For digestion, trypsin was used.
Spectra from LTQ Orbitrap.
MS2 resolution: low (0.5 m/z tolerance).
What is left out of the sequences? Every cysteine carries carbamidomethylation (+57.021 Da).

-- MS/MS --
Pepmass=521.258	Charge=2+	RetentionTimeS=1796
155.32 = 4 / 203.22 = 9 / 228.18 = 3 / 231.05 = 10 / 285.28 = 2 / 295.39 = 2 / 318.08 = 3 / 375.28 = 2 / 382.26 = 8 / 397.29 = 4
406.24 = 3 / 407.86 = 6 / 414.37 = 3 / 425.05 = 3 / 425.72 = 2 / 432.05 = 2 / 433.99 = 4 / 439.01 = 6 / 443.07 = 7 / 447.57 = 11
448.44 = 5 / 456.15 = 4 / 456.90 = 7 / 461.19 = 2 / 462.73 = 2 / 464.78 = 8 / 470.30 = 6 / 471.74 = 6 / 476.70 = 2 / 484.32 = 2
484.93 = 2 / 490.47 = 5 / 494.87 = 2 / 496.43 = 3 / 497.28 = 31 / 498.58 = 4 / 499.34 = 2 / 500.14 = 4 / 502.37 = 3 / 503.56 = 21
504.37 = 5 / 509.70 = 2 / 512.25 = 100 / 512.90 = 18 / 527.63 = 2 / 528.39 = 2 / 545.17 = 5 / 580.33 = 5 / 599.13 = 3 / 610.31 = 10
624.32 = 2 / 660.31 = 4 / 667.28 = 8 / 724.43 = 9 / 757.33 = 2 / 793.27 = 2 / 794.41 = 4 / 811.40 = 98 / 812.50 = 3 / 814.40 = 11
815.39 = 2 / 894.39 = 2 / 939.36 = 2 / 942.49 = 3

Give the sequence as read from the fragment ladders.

Neutral mass 1040.501 Da (precursor m/z 521.258, 2+).

y ladder from the C-terminus, baseline water + proton = 19.018:
y? 382.26: +363.24 = an open gap
y? 497.28: +115.02 = D
y? 610.31: +113.03 = L/I
y? 724.43: +114.12 = N
y? 811.40: +86.97 = S
y? 942.49: +131.09 = M
Last y ion to whole peptide (MH+): 99.02 = V

The b series goes from the N-terminus, and its starting value is a proton (1.007):
b2 231.05: +230.04 = possibly D + D, or E + T, or M + V
b3 318.08: +87.03 = S
b4 432.05: +113.97 = N
b5 545.17: +113.12 = L/I
b6 660.31: +115.14 = D
MH+ - H2O - last b ion: 363.19 = an open gap

That gives VMSNLD<gap 363.24>; these steps do not settle the rest. L = Leu or Ile.

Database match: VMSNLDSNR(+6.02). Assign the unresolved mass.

Gap 363.24 -> SNR(+6.02) (363.196)
Total: 1040.502 Da calculated, 1040.501 Da from the precursor.

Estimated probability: 99%
Ion assignments:
203.22,a(2)
231.05,b(2)
318.08,b(3)
382.26,y(3)
406.24,y(7)(2+)
432.05,b(4)
471.74,y(8)(2+)
497.28,y(4)
512.25,p-H2O(2+)
528.39,b(5)-NH3
545.17,b(5)
610.31,y(5)
660.31,b(6)
724.43,y(6)
794.41,y(7)-NH3
811.40,y(7)
812.50,y(7) isotope
942.49,y(8)